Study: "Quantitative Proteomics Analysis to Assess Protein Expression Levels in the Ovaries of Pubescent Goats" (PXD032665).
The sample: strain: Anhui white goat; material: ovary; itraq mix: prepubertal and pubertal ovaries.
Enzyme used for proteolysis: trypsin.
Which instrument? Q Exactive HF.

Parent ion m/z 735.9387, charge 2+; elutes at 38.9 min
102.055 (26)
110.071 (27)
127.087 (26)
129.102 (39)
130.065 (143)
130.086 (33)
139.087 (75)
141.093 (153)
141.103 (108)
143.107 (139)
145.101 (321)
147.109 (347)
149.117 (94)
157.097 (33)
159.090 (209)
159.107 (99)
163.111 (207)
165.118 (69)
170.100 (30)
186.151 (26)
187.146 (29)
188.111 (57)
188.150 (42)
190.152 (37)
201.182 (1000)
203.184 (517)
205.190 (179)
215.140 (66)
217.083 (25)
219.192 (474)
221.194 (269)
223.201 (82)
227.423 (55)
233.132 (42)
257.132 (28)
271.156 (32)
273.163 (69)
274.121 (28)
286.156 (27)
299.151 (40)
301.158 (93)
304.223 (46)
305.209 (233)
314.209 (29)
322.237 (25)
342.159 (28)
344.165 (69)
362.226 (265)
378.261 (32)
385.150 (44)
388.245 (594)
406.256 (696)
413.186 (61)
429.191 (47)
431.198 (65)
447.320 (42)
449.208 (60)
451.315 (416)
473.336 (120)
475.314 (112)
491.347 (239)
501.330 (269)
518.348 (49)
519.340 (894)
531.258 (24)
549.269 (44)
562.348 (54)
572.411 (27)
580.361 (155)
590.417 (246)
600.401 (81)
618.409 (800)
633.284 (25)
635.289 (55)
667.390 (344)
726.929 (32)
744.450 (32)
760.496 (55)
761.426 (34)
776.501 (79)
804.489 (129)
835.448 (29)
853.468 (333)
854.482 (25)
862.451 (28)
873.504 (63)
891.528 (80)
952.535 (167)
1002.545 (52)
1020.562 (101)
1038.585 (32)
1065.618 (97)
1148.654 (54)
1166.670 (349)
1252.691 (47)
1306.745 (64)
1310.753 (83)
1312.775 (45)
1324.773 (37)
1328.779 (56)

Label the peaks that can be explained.
451.315 is y1 +K(+304.21) | 580.361 is y2 +E | 667.390 is y3 +S | 853.468 is y4 +W | 952.535 is y5 +V | 1065.618 is y6 +L | 406.256 is b1 +(+304.21)-T | 519.340 is b2 +L | 618.409 is b3 +V | 804.489 is b4 +W | 1020.562 is b6 +SE | 562.348 is y2-H2O | 501.330 is b2-H2O | 600.401 is b3-H2O | 873.504 is b5-H2O | 1002.545 is b6-H2O | 378.261 is a1 | 491.347 is a2 | 590.417 is a3 | 726.929 is precursor-H2O^2 | 217.083 is internal SE | 286.156 is internal VW | 102.055 is E immonium | 159.090 is W immonium | 305.209 is whole tag

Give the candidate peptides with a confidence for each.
{"(+304.21)-TLVWSEK(+304.21)": 0.95}

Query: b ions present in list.
b1, b2, b3, b4 and b6.

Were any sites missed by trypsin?
It has none.